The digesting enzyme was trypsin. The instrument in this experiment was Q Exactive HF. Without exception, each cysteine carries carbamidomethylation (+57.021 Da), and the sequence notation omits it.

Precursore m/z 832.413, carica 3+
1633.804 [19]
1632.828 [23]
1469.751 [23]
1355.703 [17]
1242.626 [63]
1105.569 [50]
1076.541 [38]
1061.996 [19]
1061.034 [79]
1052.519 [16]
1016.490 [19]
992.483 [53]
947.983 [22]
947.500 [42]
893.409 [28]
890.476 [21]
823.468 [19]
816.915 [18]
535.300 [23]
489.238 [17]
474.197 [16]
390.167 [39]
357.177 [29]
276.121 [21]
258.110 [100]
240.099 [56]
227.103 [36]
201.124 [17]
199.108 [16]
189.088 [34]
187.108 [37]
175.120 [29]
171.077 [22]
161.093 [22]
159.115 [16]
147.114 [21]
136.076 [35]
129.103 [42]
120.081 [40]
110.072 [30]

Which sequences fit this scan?
TSSVPEYVYNLHLVENDFVGGR
ID confidence: almost certain

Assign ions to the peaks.
258.110 = b3-H2O, 1061.034 = y18^2, 1242.626 = y11, 992.483 = y9, 1105.569 = y10, 120.081 = imm(F), 390.167 = int(PEY), 187.108 = int(SV), 227.103 = int(PE), 136.076 = imm(Y), 189.088 = b2, 110.072 = imm(H), 175.120 = y1, 357.177 = b4-H2O, 893.409 = y8, 1469.751 = y13, 1632.828 = y14, 535.300 = y5, 171.077 = b2-H2O, 947.983 = y16^2, 161.093 = a2, 276.121 = b3, 816.915 = y14^2, 489.238 = int(VPEY), 1355.703 = y12, 1052.519 = y18-NH3^2, 159.115 = int(SV-CO), 199.108 = int(PE-CO)

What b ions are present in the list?
b2 and b3.

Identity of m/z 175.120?
The peak at m/z 175.120 comes from y1, that is, the last residue (R), charge 1+.